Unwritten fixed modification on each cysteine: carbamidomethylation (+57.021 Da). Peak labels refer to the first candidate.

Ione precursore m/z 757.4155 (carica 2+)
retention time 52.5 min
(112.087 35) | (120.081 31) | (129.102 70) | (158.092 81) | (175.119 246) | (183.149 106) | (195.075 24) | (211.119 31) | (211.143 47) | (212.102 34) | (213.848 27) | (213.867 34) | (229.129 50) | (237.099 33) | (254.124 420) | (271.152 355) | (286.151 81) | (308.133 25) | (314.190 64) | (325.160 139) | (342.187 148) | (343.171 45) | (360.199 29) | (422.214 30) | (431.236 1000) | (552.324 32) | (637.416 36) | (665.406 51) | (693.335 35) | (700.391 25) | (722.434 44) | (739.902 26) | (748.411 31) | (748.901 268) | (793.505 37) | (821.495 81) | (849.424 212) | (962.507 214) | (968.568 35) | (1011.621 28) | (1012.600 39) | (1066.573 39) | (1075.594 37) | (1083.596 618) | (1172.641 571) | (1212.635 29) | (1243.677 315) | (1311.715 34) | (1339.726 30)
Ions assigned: no assignments
Peptide candidates: no peptide assigned

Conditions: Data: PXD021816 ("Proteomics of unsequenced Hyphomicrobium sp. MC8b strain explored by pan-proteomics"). Sample organism: Hyphomicrobium sp. MC8b. The protein sample was treated with trypsin for digestion. Acquired on Q Exactive HF.